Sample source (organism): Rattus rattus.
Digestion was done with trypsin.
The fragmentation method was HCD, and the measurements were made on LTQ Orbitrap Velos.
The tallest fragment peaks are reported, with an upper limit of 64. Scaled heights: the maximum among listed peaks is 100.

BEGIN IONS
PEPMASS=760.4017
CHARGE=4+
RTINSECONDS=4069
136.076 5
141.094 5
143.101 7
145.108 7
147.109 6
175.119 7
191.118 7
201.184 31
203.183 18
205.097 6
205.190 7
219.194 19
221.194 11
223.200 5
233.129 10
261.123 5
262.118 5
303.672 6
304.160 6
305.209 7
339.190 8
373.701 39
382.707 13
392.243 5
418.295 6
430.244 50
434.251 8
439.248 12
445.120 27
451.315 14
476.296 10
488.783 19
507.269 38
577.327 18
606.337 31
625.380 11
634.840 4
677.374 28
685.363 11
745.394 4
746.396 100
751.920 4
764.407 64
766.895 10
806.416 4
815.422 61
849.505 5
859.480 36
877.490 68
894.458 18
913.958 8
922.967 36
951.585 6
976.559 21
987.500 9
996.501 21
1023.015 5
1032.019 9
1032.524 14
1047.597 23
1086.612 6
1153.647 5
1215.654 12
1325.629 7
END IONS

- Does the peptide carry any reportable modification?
  Yes; an iTRAQ 8-plex tag on the N-terminus and an iTRAQ 8-plex tag on K24.

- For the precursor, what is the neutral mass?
  In daltons, 3037.578, from (m/z − 1.00728) × 4.

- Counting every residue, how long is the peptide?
  It has 24 residues.

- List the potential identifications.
  1. [iTRAQ8plex]-SDVASLVAFGGTPYTDSDRAVSSK[iTRAQ8plex]: 0.99

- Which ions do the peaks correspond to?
  451.315 y1 +K[iTRAQ8plex], 625.380 y3 +SS, 951.585 y6 +RAV, 476.296 y6^2+, 1153.647 y8 +SD, 577.327 y8^2+, 634.840 y9^2+ +D, 685.363 y10^2+ +T, 766.895 y11^2+ +Y, 815.422 y12^2+ +P, 894.458 y14^2+ +GT, 922.967 y15^2+ +G, 996.501 y16^2+ +F, 1032.019 y17^2+ +A, 392.243 b1 +[iTRAQ8plex]-S, 507.269 b2 +D, 606.337 b3 +V, 677.374 b4 +A, 764.407 b5 +S, 877.490 b6 +L, 976.559 b7 +V, 1047.597 b8 +A, 806.416 y12-18^2+, 913.958 y15-18^2+, 987.500 y16-18^2+, 1023.015 y17-18^2+, 746.396 b5-18, 859.480 b6-18, 849.505 a6, 205.097 int. FG, 233.129 int. PY-28, 261.123 int. PY, 262.118 int. FGG, 136.076 Imm-Y, 305.209 intact tag, 1032.524 y17^2+ iso1

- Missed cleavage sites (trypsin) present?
  1 missed, following R19.

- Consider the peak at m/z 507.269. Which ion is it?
  That peak, m/z 507.269, is b2: the first 2 residues (SD), charge 1+.